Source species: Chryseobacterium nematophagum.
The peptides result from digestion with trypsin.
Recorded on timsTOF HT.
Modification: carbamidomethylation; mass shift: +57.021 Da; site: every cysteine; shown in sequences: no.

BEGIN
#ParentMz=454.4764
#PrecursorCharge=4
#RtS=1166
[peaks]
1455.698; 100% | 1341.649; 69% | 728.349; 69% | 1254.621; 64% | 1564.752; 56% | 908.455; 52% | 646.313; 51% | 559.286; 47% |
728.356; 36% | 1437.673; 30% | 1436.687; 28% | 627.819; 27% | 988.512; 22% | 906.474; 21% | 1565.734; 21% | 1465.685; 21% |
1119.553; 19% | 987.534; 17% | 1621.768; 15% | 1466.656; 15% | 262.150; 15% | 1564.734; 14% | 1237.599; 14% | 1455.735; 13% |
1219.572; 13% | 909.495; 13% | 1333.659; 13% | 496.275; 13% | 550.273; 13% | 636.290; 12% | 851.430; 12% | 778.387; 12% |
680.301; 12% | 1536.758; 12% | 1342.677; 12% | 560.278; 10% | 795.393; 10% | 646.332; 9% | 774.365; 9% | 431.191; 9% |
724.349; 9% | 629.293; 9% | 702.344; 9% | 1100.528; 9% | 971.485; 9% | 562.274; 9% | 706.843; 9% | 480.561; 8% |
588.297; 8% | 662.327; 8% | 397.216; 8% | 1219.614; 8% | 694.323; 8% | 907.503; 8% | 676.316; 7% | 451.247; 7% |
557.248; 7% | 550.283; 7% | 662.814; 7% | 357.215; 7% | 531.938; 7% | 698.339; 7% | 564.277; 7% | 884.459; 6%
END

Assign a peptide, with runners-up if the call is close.
IM[+15.9949]VNSHESVRPTGESR
Posterior probability: 0.99
Not ruled out: none in contention

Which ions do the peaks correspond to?
262.150 (y2), 431.191 (y4-NH3), 451.247 (y8++), 550.273 (y10-H2O++), 559.286 (y10++), 627.819 (y11++), 629.293 (y6-NH3), 646.313 (y6), 662.327 (y12-H2O++), 662.814 (y12-NH3++), 698.339 (b6), 728.349 (y13++), 884.459 (y8-NH3), 971.485 (y9-NH3), 988.512 (y9), 1100.528 (y10-NH3), 1237.599 (y11-NH3), 1254.621 (y11), 1341.649 (y12), 1437.673 (y13-H2O), 1455.698 (y13), 1536.758 (y14-H2O)

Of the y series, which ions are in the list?
y2, y6, y8, y9, y10, y11, y12 and y13.

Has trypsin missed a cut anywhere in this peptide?
Missed sites: 0.

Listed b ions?
b6.